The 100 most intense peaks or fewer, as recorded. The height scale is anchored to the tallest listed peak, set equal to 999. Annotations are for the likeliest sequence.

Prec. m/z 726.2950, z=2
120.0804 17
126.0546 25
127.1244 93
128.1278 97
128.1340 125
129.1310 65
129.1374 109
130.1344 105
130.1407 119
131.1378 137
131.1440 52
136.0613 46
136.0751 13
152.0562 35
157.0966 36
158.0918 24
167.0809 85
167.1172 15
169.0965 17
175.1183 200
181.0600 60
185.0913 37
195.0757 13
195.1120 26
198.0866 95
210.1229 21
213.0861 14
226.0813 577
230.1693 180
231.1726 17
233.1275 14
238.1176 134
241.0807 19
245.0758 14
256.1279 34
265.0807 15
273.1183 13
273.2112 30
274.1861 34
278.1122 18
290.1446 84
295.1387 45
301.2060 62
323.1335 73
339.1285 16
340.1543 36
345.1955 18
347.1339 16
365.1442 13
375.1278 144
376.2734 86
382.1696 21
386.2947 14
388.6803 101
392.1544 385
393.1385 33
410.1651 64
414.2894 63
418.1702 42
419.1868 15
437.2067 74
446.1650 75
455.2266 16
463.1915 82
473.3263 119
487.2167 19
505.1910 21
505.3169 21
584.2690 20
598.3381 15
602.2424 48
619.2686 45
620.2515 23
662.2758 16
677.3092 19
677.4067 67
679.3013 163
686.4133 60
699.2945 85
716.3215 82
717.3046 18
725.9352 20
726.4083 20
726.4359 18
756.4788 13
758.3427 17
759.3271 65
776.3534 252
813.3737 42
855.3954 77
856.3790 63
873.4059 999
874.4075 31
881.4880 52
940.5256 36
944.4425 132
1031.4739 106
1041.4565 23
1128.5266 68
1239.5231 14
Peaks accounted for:
- y1, 175.1183
- y2, 290.1446
- y3, 419.1868
- y5, 679.3013
- y6, 776.3534
- y6++, 388.6803
- y7, 873.4059
- y7++, 437.2067
- y8, 944.4425
- y9, 1031.4739
- y10, 1128.5266
- y1-NH3, 158.0918
- y2-NH3, 273.1183
- y5-NH3, 662.2758
- y6-H2O, 758.3427
- y6-NH3, 759.3271
- y7-H2O, 855.3954
- y7-NH3, 856.3790
- b2-H3PO4, 226.0813
- b3-H3PO4, 323.1335
- b4-H3PO4, 410.1651
- p-H3PO4++, 677.3092
- int(PS-CO), 157.0966
- int(PS-H2O), 167.0809
- int(PP-CO), 167.1172
- int(AP), 169.0965
- int(PS), 185.0913
- int(PP), 195.1120
- int(PSA-H2O), 238.1176
- int(ED), 245.0758
- int(PSA), 256.1279
- int(PPPY), 455.2266
- int(PPYE), 487.2167
- int(PYED), 505.1910
- int(PPPYE), 584.2690
- int(PPYED), 602.2424
- int(PPPYED), 699.2945
- immonium Y, 136.0751
- reporter, 127.1244
- reporter, 128.1278
- reporter, 128.1340
- reporter, 129.1310
- reporter, 129.1374
- reporter, 130.1344
- reporter, 130.1407
- reporter, 131.1378
- reporter, 131.1440
- y7 13C, 874.4075
Peptide call: [Acetyl]-S[Phospho]NPSAPPPYEDR (very high, 99%)
Modified residues: acetylation on the N-terminus and phosphorylation on S1
Chemical formula: C59H87N16O25P
Monoisotopic mass: 1450.5766 Da
Mass error: -0.8 ppm
Matched intensity: 66%
Backbone bonds with an ion: 9 of 11
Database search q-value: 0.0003
Source protein: Protein lifeguard 3 (TMBIM1, Q969X1)
Species: Homo sapiens
Observed mass: 1450.575 Da
Residues the ladder does not order: S1-N2, P8-Y9

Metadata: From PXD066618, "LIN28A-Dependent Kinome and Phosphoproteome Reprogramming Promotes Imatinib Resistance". The analysed material came from Homo sapiens. Sample conditions: material: cells; medium: IMDM with GlutaMAX and 10% fetal bovine serum; extract: pSer/pThr phosphopeptides (Ti4+-IMAC). Peptides were produced with trypsin as the protease. Acquisition: HCD on Q Exactive Plus.